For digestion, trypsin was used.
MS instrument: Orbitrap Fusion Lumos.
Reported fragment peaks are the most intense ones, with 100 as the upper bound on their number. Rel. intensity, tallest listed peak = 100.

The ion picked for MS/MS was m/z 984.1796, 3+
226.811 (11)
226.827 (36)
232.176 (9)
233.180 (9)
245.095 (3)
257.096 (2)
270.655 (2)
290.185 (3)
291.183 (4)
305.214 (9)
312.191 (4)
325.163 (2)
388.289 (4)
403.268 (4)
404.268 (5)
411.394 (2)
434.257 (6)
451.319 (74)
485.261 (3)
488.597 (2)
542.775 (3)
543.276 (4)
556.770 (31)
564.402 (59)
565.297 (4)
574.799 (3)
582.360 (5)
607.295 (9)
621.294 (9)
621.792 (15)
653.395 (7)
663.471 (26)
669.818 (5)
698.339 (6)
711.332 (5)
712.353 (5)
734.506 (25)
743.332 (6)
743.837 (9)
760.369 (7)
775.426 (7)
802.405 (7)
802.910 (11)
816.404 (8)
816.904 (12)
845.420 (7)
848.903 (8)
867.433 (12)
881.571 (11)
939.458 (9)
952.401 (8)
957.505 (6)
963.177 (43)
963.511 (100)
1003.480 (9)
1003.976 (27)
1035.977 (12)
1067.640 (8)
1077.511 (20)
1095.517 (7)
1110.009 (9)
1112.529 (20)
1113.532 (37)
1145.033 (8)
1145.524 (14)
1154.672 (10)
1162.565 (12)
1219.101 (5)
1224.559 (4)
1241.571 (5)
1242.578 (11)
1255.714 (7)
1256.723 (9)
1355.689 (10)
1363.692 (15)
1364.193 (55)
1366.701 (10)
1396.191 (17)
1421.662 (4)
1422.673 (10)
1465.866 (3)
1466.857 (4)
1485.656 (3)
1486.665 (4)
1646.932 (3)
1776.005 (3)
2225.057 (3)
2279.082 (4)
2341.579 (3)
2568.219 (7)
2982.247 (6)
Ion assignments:
451.319 y1
564.402 y2
556.770 b6^2
663.471 y3
734.506 y4
1112.529 b6
881.571 y5
1154.672 y8
621.294 b7^2
743.837 b9^2+i
305.214 intact tag
1256.723 y9+i
1067.640 y7
1095.517 b6-17
1255.714 y9
434.257 b1
743.332 b9^2
1241.571 b7
669.818 b8^2
712.353 b3
1466.857 y11+i
565.297 b2
1224.559 b7-17
312.191 PLT internal
1486.665 b9+i
1421.662 b9-64
1485.656 b9
1465.866 y11
Likeliest peptide: [+304.2071]-EMFREDEPM[+15.9949]PLTSGEFAVLK[+304.2071] - 99%
Modifications: a TMTpro tag on the N-terminus, oxidation on M9 and a TMTpro tag on K20; Chemical formula: C119[13C]14H210N26[15N]4O40S2; Mass error: +1.9 ppm; Bond coverage: 15 of 19; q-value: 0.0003; Neutral mass: 2949.517 Da; Residues whose order the peaks leave open: R4-D6, P10-L11, G14-E15